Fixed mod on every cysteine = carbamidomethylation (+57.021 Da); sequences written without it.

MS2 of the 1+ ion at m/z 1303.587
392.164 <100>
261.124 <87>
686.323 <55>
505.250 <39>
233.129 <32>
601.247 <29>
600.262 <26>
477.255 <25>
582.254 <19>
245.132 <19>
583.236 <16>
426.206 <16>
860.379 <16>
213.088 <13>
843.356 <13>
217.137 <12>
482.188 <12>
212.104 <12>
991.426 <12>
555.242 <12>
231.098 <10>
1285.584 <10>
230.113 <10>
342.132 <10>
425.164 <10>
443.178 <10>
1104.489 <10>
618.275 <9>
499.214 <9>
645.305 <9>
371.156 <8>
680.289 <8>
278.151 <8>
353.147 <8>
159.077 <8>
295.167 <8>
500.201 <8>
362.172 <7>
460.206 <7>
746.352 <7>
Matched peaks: 295.167 is y2; 426.206 is y3; 686.323 is y5; 230.113 is b2; 460.206 is b4; 618.275 is b6; 499.214 is b5-H2O; 500.201 is b5-NH3; 600.262 is b6-H2O; 601.247 is b6-NH3; 860.379 is b8-H2O; 991.426 is b9-H2O; 1285.584 is p-H2O; 362.172 is internal-TPY; 392.164 is internal-PYM; 505.250 is internal-PYML
Sequence: QTETGTPYMLY (prob. 99%)
Matched intensity: 49% | Bond coverage: 5 of 10 | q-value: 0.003

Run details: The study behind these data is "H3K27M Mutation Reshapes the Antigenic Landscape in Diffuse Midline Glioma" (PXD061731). Organism of origin: Homo sapiens. Sample conditions: strain: BT245; material: cells; genotype: H3K27M mutant (parental); health: diffuse midline glioma, H3K27-altered; treatment: untreated; medium: tumour stem medium; extract: HLA class I immunoprecipitation (W6/32). The peptides were not produced by a protease digestion step. Fragmentation was carried out by HCD, with Orbitrap Exploris 480 as the instrument.